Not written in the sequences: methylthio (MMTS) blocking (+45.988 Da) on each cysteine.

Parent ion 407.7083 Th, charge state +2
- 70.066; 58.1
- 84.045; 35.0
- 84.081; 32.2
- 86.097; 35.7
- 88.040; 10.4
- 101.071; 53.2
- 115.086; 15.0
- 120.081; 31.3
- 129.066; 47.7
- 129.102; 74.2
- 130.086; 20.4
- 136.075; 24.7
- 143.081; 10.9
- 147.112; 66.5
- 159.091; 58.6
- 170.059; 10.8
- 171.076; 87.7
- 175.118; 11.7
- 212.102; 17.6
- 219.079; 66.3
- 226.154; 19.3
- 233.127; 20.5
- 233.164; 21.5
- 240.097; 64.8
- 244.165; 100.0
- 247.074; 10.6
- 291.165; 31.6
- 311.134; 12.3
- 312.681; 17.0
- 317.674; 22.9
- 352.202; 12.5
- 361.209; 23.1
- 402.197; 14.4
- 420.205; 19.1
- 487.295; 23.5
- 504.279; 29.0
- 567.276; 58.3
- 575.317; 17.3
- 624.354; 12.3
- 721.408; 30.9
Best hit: (pyro)-QQAPYPK (prob. 0.98)
Modified residues: cyclisation to pyroglutamate on the N-terminus
Molecular formula: C38H55N9O11
Precursor error: -0.1 ppm
Matched intensity: 47%
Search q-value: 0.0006
Taxon: Saccharomyces cerevisiae
Annotated peaks: imm. P 70.066 | a1 84.045 | imm. K-NH3 84.081 | imm. Q 101.071 | y1-H2O 129.102 | y1-NH3 130.086 | imm. Y 136.075 | y1 147.112 | a2 212.102 | y2-H2O 226.154 | b2 240.097 | y2 244.165 | b3 311.134 | y4 504.279 | y5 575.317

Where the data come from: The biological source of the sample is Saccharomyces cerevisiae. Conditions of this sample: material: whole cell lysate, affinity pulldown eluate; medium: YPD; time: mid-exponential phase. The protein sample was treated with trypsin for digestion. Spectra from Q Exactive.